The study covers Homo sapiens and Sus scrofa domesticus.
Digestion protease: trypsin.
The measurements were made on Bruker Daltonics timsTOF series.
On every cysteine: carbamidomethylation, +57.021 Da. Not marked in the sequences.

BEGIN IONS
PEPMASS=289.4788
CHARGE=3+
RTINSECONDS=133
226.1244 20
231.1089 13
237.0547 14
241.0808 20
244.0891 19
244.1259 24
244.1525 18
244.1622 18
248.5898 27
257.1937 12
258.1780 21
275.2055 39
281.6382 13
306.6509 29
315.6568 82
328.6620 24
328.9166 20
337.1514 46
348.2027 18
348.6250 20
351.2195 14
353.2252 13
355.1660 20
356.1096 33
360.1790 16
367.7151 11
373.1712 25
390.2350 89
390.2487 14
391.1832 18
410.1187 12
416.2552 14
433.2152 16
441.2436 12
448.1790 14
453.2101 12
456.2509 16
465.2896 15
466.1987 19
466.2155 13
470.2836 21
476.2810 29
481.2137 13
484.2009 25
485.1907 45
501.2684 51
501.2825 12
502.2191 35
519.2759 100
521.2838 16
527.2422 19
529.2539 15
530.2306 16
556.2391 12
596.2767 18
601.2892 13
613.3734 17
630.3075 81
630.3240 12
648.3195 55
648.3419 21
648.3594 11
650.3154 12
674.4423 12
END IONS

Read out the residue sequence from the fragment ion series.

Given a precursor m/z of 289.4788 and a charge of 3+, the neutral mass equals 865.415 Da.

y ladder, starting at 19.018 for water plus a proton, read from the C-terminus:
y2 275.2055: +256.1877 = maybe K + K
y3 390.2350: +115.0295 = D
y4 519.2759: +129.0409 = E
y5 648.3195: +129.0436 = E
From the last y ion to the intact peptide (MH+): 218.10 = a gap consistent with A + F

That gives [218.10]EED[256.1877]; these steps do not settle the rest.

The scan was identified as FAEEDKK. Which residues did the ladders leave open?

218.10 Da is FA, whose residues add up to 218.106.
256.1877 Da is KK, whose residues add up to 256.190.
Its calculated mass is 865.418 Da, and the precursor gives 865.415.

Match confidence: 0.98
Assignments: y2-NH3 (258.18); y2 (275.21); y5-H2O^2+ (315.66); y6^2+ (360.18); internal-EDK (373.17); y3 (390.24); y4-H2O (501.27); y4 (519.28); y5-H2O (630.31); y5 (648.32)